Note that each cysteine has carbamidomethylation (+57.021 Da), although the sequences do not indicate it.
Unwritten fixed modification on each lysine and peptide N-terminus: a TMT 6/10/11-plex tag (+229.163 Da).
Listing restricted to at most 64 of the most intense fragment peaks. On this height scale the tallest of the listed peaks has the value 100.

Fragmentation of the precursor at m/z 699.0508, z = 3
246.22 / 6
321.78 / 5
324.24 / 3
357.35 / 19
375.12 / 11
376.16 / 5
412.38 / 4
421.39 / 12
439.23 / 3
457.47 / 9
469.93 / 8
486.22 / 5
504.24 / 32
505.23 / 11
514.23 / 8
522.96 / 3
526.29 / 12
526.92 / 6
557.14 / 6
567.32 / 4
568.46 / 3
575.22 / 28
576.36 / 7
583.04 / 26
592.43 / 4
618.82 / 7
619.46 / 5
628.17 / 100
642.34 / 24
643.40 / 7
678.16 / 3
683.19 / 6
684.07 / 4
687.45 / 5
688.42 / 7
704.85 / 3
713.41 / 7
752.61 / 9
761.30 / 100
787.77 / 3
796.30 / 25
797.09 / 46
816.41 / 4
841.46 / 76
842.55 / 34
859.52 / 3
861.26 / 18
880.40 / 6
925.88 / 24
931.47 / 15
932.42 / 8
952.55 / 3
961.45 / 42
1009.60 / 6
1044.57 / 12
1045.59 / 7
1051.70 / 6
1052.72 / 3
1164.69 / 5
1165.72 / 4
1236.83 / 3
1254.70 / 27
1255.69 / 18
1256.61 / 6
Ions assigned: 246.22 y2 +AR, 375.12 y3 +E, 504.24 y4 +E, 575.22 y5 +A, 688.42 y6 +L, 816.41 y7 +Q, 931.47 y8 +D, 1044.57 y9 +I, 522.96 y9++, 1254.70 y11 +PI, 628.17 y11++, 642.34 b4, 713.41 b5 +A, 357.35 b5++, 841.46 b6 +Q, 421.39 b6++, 1051.70 b8 +PI, 526.29 b8++, 1164.69 b9 +I, 583.04 b9++, 761.30 b12++ +DQL, 796.30 b13++ +A, 861.26 b14++ +E, 925.88 b15++ +E, 961.45 b16++ +A, 618.82 y11-H2O++, 439.23 b2-H2O, 457.47 y8-H2O++ or b2, 505.23 y4 M+1, 576.36 y5 M+1, 643.40 b4 M+1, 842.55 b6 M+1, 932.42 y8 M+1, 1045.59 y9 M+1, 1052.72 b8 M+1, 1165.72 b9 M+1, 1255.69 y11 M+1
Best hit: NIGQAQPIIDQLAEEAR
Probability correct: 0.99
Calculated monoisotopic mass: 2094.1272 Da | Backbone bonds with an ion: 12 of 16 | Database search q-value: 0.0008 | Taxon: Homo sapiens | Specificity: one end was not made by the enzyme | Residues whose order the peaks leave open: N1-Q4, P7-I8

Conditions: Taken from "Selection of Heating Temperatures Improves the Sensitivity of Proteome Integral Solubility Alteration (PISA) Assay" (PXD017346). Sample organism: Homo sapiens. The sample: material: cell line lysate. The digesting enzyme was trypsin. Instrument and fragmentation method: Orbitrap Fusion, CID. Low-resolution MS/MS; allow 0.5 m/z on fragment masses.